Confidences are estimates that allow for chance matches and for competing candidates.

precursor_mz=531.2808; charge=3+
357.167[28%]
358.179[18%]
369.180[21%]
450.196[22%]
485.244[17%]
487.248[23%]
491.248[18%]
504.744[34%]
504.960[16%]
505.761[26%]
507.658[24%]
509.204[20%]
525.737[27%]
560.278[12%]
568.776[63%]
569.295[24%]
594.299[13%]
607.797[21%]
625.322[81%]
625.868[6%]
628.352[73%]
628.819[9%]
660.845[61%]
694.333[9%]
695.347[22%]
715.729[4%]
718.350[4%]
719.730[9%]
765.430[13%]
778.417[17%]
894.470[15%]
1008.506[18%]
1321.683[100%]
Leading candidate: SAIALQDQHPNKNR
How sure: 90%
Molecular formula: C66H110N24O22
Monoisotopic mass: 1590.8227 Da
Precursor mass error: -1.3 ppm
Intensity explained: 39%
Observed mass: 1590.821 Da
Ions assigned:
- y5, 628.352
- y8, 1008.506
- y8 2+, 504.744
- y9 2+, 568.776
- y10 2+, 625.322
- y11 2+, 660.845
- y9-NH3 2+, 560.278

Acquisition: The origin of the sample is Flavobacterium johnsoniae. Sample conditions: medium: CYE medium. Digestion enzyme: trypsin. MS instrument: timsTOF Pro.